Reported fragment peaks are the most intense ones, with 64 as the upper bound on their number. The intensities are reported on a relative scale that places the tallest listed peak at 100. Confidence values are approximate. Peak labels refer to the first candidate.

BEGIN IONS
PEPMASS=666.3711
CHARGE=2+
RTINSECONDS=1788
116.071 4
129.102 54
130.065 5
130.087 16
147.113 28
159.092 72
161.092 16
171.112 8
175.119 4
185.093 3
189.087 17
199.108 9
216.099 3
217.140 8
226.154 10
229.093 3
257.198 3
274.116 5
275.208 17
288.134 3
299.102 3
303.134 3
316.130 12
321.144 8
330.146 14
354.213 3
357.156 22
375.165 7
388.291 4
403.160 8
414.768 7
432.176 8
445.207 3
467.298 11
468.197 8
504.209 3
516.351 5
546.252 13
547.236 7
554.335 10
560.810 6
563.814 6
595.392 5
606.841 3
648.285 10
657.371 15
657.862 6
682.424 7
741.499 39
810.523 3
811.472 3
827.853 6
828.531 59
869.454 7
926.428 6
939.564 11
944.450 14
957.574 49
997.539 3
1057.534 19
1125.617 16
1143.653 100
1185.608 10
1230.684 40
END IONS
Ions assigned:
mz,ion
147.113,y1
275.208,y2
388.291,y3
516.351,y4
741.499,y6
828.531,y7
414.768,y7^2
957.574,y8
1143.653,y9
1230.684,y10
189.087,b2
375.165,b3
504.209,b4
944.450,b8
1057.534,b9
129.102,y1-18
130.087,y1-17
257.198,y2-18
810.523,y7-18
939.564,y8-18
563.814,y9-17^2
606.841,y10-18^2
357.156,b3-18
161.092,a2
657.371,precursor-18^2
657.862,precursor-17^2
185.093,internal SP
226.154,internal PK
274.116,internal SW
288.134,internal WE-28
316.130,internal WE
354.213,internal PKQ
403.160,internal SWE
467.298,internal PKQI
595.392,internal PKQIK
159.092,imm(W)
Possible sequences: {"TSWESPKQIKK": "99%"}
PTMs: none; Calculated mass: 1330.7245 Da; Precursor error: +2.4 ppm; Explained intensity: 78%; Bond coverage: 9 of 10; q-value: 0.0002; Protein match: Protein LYRIC (MTDH, Q86UE4); Precursor neutral mass: 1330.728 Da; Residues whose order the peaks leave open: P6-K7

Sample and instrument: Taxon: Homo sapiens. These peptides were analyzed without prior protease digestion. Which instrument? orbitrap.